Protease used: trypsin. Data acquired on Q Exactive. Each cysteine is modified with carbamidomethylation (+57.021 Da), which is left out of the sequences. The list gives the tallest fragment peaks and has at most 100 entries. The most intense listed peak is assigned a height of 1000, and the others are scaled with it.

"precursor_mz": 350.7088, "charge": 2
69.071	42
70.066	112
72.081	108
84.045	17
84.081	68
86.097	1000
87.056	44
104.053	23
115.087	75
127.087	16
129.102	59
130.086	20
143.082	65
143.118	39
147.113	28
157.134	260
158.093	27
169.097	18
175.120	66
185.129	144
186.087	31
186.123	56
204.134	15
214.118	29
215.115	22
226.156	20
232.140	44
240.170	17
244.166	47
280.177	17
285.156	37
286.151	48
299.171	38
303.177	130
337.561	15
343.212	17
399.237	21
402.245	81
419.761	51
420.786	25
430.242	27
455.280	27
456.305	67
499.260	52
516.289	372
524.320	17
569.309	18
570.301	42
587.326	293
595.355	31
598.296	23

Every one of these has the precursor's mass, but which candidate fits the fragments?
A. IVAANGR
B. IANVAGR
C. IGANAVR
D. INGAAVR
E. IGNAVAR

It's B: IANVAGR.

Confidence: strong
Labelled peaks:
- 175.120: y1
- 232.140: y2
- 303.177: y3
- 402.245: y4
- 516.289: y5
- 587.326: y6
- 185.129: b2
- 299.171: b3
- 158.093: y1-NH3
- 215.115: y2-NH3
- 286.151: y3-NH3
- 499.260: y5-NH3
- 570.301: y6-NH3
- 157.134: a2
- 186.087: internal-AN
- 186.123: internal-NV-CO
- 214.118: internal-NV
- 285.156: internal-ANV
- 72.081: immonium V
- 86.097: immonium L/I
- 87.056: immonium N